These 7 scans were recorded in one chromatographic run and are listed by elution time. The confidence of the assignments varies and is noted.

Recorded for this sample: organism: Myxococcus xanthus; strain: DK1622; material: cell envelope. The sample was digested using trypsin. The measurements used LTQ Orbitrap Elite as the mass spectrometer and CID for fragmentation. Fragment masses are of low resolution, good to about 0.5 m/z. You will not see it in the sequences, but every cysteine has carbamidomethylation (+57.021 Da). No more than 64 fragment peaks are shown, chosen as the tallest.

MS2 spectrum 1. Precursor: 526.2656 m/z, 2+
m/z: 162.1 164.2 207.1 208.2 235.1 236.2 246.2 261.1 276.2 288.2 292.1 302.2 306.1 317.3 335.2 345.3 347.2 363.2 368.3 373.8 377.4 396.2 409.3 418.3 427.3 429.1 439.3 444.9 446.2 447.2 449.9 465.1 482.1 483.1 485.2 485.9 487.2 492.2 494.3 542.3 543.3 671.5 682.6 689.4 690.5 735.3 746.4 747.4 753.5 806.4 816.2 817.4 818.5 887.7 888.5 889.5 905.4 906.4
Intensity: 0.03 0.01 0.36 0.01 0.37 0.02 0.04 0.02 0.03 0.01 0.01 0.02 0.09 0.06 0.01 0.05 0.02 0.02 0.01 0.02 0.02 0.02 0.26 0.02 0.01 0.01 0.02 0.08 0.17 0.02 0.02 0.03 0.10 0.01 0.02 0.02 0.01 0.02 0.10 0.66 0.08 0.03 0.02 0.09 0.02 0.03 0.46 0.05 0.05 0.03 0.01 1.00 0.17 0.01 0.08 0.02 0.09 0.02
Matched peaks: 817.4 is y8, 542.3 is y5, 746.4 is y7, 235.1 is b2, 207.1 is a2, 409.3 is y8++, 818.5 is y8 isotope, 482.1 is a5, 905.4 is b9, 689.4 is y6, 306.1 is b3, 888.5 is y9, 444.9 is y9++, 543.3 is y5 isotope, 317.3 is y3, 747.4 is y7 isotope, 246.2 is y2, 806.4 is b8, 671.5 is y6-H2O, 735.3 is b7, 690.5 is y6 isotope, 492.2 is b5-H2O, 373.8 is y7++, 906.4 is b9 isotope, 889.5 is y9 isotope
First choice: YAAGM(ox)PQAVK
Chance of being right: 0.99
PTMs: oxidation on M5
Matched intensity: 83%
Precursor neutral mass: 1050.517 Da

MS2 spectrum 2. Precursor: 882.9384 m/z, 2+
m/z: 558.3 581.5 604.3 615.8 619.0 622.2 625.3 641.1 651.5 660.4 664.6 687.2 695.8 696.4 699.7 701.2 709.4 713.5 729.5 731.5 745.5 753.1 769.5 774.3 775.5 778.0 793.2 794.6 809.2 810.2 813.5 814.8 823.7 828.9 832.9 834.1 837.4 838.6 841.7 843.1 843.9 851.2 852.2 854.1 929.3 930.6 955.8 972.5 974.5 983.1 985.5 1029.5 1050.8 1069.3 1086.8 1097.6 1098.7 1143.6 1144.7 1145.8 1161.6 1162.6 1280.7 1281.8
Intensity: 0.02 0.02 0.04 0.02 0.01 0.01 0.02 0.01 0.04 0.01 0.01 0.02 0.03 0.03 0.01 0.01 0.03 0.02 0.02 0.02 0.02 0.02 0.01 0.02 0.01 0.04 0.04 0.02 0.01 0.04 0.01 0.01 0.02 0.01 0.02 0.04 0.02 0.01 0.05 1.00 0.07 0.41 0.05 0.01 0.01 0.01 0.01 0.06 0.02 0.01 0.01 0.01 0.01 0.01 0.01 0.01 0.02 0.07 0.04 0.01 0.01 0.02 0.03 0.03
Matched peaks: 972.5 is y10, 793.2 is b7, 1280.7 is y13, 1281.8 is y13 isotope, 695.8 is b14++, 709.4 is y14++
First choice: M(ox)LSHHGNPTGISAAVEK
Chance of being right: 0.99
PTMs: oxidation on M1
Matched intensity: 8%
Precursor neutral mass: 1763.862 Da

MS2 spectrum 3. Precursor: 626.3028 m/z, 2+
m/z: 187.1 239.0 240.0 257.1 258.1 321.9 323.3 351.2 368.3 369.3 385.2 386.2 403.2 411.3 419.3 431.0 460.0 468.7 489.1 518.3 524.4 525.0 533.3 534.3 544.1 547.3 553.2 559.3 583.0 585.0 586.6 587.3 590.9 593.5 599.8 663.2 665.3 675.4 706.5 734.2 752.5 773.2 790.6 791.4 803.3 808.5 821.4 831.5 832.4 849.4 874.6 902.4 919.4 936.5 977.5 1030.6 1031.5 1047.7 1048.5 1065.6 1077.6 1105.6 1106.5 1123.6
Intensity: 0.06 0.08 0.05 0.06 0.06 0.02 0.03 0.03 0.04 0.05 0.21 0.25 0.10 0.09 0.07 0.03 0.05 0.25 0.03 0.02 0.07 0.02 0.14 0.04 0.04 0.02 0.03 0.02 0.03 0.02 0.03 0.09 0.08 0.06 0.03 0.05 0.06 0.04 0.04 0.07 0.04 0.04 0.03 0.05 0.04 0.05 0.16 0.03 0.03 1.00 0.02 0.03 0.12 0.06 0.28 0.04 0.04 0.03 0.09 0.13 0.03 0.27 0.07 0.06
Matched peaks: none made
First choice: unidentified
Precursor neutral mass: 1250.591 Da

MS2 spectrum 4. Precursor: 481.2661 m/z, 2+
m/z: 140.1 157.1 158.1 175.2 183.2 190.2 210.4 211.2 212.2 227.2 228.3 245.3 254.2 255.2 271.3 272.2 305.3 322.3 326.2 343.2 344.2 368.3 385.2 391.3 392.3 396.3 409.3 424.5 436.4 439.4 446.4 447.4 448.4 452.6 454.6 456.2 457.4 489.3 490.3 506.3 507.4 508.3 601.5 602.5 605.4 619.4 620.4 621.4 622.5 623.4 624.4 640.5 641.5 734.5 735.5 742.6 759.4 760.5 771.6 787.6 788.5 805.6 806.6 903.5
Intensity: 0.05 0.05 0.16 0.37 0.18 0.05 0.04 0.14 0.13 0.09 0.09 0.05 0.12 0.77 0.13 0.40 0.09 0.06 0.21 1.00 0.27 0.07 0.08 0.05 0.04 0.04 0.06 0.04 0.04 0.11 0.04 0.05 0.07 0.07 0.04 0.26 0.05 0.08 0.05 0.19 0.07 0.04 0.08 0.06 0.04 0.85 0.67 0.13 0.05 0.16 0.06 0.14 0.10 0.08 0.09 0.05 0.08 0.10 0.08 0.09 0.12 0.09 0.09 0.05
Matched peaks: 343.2 is b3, 619.4 is y5, 175.2 is y1, 456.2 is b4, 326.2 is b3-NH3, 506.3 is y4, 623.4 is b6-NH3, 158.1 is y1-NH3, 640.5 is b6, 211.2 is b2-NH3, 788.5 is y7-NH3, 805.6 is y7, 305.3 is y2-NH3, 489.3 is y4-NH3, 759.4 is a7, 734.5 is y6, 507.4 is y4 isotope, 409.3 is y3, 624.4 is b6-NH3 isotope, 322.3 is y2, 157.1 is y1-H2O, 457.4 is b4 isotope, 391.3 is y3-H2O
First choice: RADIPSFR
Chance of being right: 0.99
PTMs: none
Matched intensity: 48%
Precursor neutral mass: 960.518 Da

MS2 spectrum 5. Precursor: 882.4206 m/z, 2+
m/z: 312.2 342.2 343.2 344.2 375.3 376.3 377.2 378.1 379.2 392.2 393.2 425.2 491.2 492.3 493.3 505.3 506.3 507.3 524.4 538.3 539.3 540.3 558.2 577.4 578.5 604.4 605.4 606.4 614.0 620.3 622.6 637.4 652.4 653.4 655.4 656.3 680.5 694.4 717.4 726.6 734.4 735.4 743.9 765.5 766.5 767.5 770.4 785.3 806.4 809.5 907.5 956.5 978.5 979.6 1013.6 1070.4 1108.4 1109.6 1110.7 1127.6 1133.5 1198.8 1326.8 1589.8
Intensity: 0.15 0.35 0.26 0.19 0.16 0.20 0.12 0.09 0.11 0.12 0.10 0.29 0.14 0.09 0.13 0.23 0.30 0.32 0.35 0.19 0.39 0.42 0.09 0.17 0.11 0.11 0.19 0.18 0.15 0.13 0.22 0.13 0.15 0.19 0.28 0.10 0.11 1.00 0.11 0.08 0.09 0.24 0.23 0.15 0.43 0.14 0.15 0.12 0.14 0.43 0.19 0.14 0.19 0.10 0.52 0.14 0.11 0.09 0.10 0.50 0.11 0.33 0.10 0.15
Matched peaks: 694.4 is y6, 1013.6 is y9, 1127.6 is y10, 809.5 is y7, 524.4 is y4, 1198.8 is y11, 507.3 is y9++, 506.3 is y4-H2O, 425.2 is y3, 743.9 is y13++, 538.3 is a4, 312.2 is y2, 1589.8 is b14, 956.5 is y8, 1070.4 is b9, 637.4 is b5 or y5, 620.3 is b5-NH3 or y5-NH3, 1326.8 is y12
First choice: YNCQANGFDGIVLHR
Chance of being right: 0.99
PTMs: only the fixed ones
Matched intensity: 41%
Precursor neutral mass: 1762.827 Da

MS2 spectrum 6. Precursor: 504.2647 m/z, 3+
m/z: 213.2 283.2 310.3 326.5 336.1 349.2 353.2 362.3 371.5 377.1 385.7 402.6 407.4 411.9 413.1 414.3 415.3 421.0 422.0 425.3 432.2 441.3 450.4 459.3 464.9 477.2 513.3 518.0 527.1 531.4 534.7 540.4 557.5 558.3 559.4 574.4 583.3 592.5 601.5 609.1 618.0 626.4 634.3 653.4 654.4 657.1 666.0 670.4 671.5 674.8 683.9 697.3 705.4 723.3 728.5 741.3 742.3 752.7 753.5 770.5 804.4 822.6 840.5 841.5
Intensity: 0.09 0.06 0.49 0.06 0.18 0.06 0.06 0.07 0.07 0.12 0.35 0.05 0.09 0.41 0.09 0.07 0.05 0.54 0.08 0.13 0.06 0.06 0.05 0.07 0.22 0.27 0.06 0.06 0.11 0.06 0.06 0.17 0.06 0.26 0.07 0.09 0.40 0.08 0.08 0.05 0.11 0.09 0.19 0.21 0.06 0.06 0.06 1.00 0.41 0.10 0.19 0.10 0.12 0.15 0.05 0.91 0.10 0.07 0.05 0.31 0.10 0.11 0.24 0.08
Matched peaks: 670.4 is y6, 741.3 is y7, 421.0 is y8++, 310.3 is y2, 583.3 is y5, 385.7 is b8++, 770.5 is b8, 477.2 is y9++, 558.3 is b6, 840.5 is y8, 464.9 is b10++, 653.4 is b7-H2O or y6-NH3, 683.9 is y13++, 336.1 is b7++ or y6++, 540.4 is b6-H2O, 425.3 is y3, 527.1 is y10++, 618.0 is y12-H2O++, 742.3 is y7 isotope, 574.4 is y11-H2O++, 213.2 is y3++, 601.5 is b13++, 459.3 is b5, 559.4 is b6 isotope, 441.3 is b5-H2O
First choice: GSNSLVIVASSADYK
Chance of being right: 0.99
PTMs: none
Matched intensity: 64%
Precursor neutral mass: 1509.772 Da

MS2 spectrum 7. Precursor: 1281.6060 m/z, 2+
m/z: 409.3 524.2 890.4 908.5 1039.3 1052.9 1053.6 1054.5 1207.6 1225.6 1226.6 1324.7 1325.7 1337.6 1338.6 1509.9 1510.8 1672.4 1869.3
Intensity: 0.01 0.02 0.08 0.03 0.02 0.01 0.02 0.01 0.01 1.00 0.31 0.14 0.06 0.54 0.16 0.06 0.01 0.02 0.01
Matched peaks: 1225.6 is y11, 1337.6 is b11, 1226.6 is y11 isotope, 1338.6 is b11 isotope, 1324.7 is y12, 890.4 is b7, 1509.9 is y14, 1325.7 is y12 isotope, 908.5 is y8, 524.2 is y4, 1510.8 is y14 isotope, 409.3 is y3, 1207.6 is y11-H2O
First choice: (pyro)-QQFVEQFYGQVPGYDVAVDFSR
Chance of being right: 0.90
PTMs: cyclisation to pyroglutamate on the N-terminus
Matched intensity: 97%
Precursor neutral mass: 2561.197 Da